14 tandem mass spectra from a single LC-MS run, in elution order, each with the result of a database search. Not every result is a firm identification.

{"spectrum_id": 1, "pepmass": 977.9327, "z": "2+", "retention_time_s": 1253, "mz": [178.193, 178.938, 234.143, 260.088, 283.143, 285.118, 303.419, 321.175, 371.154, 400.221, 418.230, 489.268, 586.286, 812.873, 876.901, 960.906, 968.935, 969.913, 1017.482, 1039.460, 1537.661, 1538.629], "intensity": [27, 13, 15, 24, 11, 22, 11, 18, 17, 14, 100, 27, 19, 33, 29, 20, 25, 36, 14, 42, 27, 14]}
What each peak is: 418.230 y4; 1039.460 y11; 812.873 y17++; 876.901 y19++; 1537.661 b17; 489.268 y5; 968.935 prec-H2O++; 260.088 b3; 586.286 internal-PASDSK; 321.175 y3; 371.154 internal-PASD; 234.143 y2; 400.221 y4-H2O
Top hit: SDGAPASDSKPGSSEAAPSSK + a sodium ion in place of a proton (+21.982 Da) (site open)
Estimated confidence: 40%

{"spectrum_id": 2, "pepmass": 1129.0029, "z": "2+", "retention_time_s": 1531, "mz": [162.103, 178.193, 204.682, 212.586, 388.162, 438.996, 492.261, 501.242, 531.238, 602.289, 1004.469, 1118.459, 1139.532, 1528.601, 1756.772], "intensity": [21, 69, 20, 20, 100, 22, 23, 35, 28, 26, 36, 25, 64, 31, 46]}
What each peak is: 388.162 b3; 1139.532 y9; 1756.772 y15; 501.242 b4; 602.289 b5; 1118.459 b10
Top hit: SYHITQSGEN(deam)GKEETQYER
Estimated confidence: 60%

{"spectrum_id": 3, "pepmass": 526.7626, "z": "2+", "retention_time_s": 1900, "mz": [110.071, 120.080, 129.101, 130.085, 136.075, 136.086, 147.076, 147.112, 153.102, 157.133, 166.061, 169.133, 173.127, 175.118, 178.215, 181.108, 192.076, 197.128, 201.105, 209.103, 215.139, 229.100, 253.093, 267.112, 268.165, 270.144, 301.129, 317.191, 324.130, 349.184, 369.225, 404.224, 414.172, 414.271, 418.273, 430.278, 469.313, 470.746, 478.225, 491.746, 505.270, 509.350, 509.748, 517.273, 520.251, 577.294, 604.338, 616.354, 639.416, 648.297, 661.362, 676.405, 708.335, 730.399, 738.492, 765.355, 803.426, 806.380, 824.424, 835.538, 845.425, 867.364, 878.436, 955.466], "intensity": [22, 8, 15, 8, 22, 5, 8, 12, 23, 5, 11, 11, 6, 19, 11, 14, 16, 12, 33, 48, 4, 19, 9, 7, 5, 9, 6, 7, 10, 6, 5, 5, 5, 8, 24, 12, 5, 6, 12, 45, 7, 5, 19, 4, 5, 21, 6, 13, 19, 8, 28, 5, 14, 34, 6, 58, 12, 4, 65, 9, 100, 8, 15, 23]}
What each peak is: 824.424 y8; 201.105 a2; 661.362 y7; 955.466 y9; 136.075 imm(Y); 175.118 y1; 229.100 b2; 505.270 y5; 604.338 y6; 404.224 y4
Top hit: PMYGVTASAR
Estimated confidence: 99%
Modified residues: none | Matched intensity: 23% | Cleavages seen: 7 of 9 | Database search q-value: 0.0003

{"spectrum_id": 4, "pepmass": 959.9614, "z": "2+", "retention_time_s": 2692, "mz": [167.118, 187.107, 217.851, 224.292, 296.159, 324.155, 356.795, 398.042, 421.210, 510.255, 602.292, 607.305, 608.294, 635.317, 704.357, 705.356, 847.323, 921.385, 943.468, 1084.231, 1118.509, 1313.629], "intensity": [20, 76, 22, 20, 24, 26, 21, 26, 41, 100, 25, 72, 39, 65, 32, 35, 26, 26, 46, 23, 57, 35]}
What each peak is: 510.255 y5; 187.107 y2; 607.305 y6; 1118.509 b10; 421.210 internal-EPPP; 704.357 y7; 324.155 a3; 602.292 b5
Top hit: YSTLHTQSAEPPPPPEPA
Estimated confidence: 90%
Modified residues: none | Matched intensity: 50% | Cleavages seen: 6 of 17 | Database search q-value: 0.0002 | Termini: one end was not made by the enzyme

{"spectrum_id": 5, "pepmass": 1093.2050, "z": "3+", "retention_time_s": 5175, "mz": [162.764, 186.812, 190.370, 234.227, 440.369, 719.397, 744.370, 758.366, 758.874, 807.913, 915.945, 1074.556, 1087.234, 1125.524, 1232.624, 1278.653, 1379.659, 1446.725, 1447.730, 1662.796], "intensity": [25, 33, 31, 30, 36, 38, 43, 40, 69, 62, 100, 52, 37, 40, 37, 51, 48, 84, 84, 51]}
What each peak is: 915.945 b16++; 1447.730 y15 iso1; 1446.725 y15; 758.874 b13++ iso1; 807.913 b14++; 1278.653 y13; 1662.796 y17; 758.366 b13++
Top hit: RLNC(cam)AEISSISFHVTDPAPC(cam)STSGVTAGLTK isolated at M+1
Estimated confidence: 60%

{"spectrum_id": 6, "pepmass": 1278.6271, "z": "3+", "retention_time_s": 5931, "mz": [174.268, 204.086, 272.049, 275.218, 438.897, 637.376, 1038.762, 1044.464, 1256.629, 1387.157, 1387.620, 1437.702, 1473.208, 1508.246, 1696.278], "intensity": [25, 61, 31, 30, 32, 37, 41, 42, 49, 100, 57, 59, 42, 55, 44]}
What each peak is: 1387.157 y27++; 1508.246 b29++; 1256.629 y25++; 1044.464 y10
Top hit: VYQEEGLAAVC(cam)TPALRPPSPGPVLSQAPEDEGGSPEK isolated at M+1
Estimated confidence: 60%

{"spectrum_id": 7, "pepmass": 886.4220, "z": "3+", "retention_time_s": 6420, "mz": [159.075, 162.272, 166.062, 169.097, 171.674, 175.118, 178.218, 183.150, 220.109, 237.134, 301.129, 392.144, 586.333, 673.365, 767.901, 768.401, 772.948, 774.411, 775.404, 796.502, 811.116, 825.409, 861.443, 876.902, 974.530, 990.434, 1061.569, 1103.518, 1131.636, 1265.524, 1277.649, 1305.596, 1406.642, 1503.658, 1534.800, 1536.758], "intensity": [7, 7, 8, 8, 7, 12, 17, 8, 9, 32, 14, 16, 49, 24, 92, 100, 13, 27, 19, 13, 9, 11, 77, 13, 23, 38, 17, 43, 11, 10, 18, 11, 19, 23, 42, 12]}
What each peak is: 861.443 y9; 586.333 y6; 1103.518 b9; 990.434 b8; 774.411 y8; 673.365 y7; 974.530 y10; 1277.649 y13; 1061.569 y11; 392.144 internal-FED; 301.129 b2; 175.118 y1; 825.409 y16-NH3++; 159.075 internal-GT
Top hit: YHFNGEELLFEDTSLSTSPGTGVR isolated at M+1
Estimated confidence: 90%
Modified residues: none | Matched intensity: 44% | Cleavages seen: 11 of 23 | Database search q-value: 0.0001

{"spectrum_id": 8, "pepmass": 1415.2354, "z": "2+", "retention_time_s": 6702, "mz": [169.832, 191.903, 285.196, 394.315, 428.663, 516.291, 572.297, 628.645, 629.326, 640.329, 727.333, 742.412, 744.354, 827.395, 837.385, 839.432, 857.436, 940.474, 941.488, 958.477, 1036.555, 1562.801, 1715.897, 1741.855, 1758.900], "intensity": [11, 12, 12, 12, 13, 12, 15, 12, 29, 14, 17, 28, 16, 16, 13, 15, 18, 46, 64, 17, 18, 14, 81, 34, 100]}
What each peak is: 1758.900 y17; 940.474 b9-H2O; 1741.855 y17-NH3; 629.326 y7; 742.412 y8; 857.436 b8; 727.333 b7-NH3; 958.477 b9; 744.354 b7; 839.432 b8-H2O; 572.297 y6; 1562.801 y15
Top hit: LATQSNEITIPVTFESRAQ(deam)LGGPEAAK
Estimated confidence: 90%
Modified residues: deamidation on Q19 | Matched intensity: 55% | Cleavages seen: 8 of 26

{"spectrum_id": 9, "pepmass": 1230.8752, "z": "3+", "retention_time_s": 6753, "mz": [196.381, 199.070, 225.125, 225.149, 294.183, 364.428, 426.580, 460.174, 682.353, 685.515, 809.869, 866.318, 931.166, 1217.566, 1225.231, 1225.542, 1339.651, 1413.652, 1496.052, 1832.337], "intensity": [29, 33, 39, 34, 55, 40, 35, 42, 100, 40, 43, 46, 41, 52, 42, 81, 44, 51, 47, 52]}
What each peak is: 682.353 y5; 294.183 y2; 1217.566 y21++; 866.318 b7; 460.174 b4; 199.070 b2-H2O
Top hit: DTQDENYFKDILSDNSGREDSENTFSPYQFK isolated at M+1
Estimated confidence: 60%

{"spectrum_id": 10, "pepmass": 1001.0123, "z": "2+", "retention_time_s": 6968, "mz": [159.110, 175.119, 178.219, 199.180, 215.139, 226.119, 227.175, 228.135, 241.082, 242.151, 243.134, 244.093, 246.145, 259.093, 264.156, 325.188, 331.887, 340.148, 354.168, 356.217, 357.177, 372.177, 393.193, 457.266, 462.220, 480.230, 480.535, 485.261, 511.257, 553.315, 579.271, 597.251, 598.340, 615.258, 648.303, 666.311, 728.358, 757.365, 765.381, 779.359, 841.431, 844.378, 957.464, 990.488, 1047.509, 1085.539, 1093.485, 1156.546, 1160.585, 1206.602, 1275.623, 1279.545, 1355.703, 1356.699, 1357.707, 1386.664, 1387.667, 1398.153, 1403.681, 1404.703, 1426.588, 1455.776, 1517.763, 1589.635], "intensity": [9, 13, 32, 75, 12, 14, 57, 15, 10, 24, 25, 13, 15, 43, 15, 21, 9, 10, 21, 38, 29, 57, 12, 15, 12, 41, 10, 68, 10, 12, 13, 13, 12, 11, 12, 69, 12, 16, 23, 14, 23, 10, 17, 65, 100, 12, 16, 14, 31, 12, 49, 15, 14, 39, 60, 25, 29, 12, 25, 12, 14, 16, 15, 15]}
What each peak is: no assignments
Top hit: not identified

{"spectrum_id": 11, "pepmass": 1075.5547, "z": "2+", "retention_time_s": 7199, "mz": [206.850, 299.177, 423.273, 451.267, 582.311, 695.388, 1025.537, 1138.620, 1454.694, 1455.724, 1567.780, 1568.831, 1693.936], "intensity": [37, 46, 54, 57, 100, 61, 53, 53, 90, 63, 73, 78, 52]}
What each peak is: 582.311 b5; 1454.694 y13; 1567.780 y14; 695.388 b6; 451.267 b4; 423.273 a4; 1025.537 y9; 1138.620 y10
Top hit: SLLHMISNDIGQLAC(cam)LHAR isolated at M+1
Estimated confidence: 90%
Modified residues: carbamidomethylation on C15 | Matched intensity: 66% | Cleavages seen: 5 of 18 | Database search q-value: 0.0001

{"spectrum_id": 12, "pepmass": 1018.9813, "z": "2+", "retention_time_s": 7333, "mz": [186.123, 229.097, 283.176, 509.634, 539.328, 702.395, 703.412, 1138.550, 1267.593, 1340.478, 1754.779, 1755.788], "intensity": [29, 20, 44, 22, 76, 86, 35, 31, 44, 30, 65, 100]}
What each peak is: 1755.788 y15 iso1; 702.395 y6; 539.328 y5; 1754.779 y15; 1267.593 y11; 283.176 b3; 1138.550 y10; 186.123 internal-GK
Top hit: PGKPMC(cam)VESFSDYPPLGR
Estimated confidence: 90%
Modified residues: carbamidomethylation on C6 | Matched intensity: 82% | Cleavages seen: 5 of 17 | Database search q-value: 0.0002 | Termini: one end was not made by the enzyme

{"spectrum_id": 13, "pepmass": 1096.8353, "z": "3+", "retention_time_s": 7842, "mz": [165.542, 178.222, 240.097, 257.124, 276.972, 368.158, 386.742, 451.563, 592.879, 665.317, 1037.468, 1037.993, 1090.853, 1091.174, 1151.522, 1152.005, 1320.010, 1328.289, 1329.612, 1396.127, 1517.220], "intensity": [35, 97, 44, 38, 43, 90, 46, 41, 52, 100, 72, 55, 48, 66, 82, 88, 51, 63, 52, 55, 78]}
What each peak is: 665.317 y10++; 368.158 b3-NH3; 1151.522 y18++; 1037.468 y16++; 1329.612 y10; 240.097 b2-NH3; 257.124 b2
Top hit: QQQLEDMIIDSLQWDDHREETEELMR isolated at M+1
Estimated confidence: 60%

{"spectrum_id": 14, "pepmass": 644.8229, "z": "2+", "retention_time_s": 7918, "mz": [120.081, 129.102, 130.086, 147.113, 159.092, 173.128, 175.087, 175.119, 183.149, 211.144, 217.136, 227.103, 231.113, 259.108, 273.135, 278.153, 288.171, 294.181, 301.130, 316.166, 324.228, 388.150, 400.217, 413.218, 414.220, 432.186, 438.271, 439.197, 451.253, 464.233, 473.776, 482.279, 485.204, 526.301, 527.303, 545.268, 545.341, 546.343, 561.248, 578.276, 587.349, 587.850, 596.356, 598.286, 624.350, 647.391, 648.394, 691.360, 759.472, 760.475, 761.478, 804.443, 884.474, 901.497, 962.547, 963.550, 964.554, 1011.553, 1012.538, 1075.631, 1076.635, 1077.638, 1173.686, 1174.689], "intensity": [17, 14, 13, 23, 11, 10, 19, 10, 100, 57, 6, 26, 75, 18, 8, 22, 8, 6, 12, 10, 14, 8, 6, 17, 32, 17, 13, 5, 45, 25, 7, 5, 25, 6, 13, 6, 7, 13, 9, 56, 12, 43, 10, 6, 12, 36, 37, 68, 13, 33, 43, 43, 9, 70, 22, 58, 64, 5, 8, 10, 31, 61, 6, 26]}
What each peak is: 231.113 a2; 901.497 y7; 691.360 y5; 578.276 y4; 451.253 y7++; 804.443 y6; 485.204 b4; 464.233 y3; 147.113 y1; 278.153 y2; 259.108 b2; 120.081 imm(F); 129.102 y1-H2O; 324.228 internal-PLL; 438.271 internal-PLLN; 130.086 y1-NH3; 624.350 internal-PLLNW; 159.092 imm(W); 884.474 y7-NH3; 561.248 y4-NH3; 388.150 b3; 1012.538 y8-H2O; 598.286 b5
Top hit: E(-h2o)FEPLLNWMK
Estimated confidence: 45%
Runners-up: EFE(-h2o)PLLNWMK (prob. 45%)
The peaks do not settle the modification site.

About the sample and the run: Material from Homo sapiens was analysed. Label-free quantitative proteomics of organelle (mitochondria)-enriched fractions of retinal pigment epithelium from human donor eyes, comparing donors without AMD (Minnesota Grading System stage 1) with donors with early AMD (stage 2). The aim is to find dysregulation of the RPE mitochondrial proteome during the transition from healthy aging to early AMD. Digestion protease: trypsin. The instrument used was Orbitrap Fusion Lumos.